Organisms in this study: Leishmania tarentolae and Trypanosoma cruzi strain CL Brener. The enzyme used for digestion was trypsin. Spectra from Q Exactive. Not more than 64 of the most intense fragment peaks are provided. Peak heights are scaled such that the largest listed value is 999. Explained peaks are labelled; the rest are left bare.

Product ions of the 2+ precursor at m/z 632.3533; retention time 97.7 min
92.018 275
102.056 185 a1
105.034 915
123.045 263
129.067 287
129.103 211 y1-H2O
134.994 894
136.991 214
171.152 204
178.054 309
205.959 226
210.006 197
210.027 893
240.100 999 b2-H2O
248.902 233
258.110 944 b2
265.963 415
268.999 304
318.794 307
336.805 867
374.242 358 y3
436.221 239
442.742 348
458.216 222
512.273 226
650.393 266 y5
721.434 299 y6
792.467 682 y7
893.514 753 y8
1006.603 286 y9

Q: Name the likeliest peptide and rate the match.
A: EQLTAAYINLK, 99%

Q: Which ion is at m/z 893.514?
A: The peak at m/z 893.514 is y8: the last 8 residues (TAAYINLK), charge 1+.

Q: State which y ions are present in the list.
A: y3, y5, y6, y7, y8 and y9.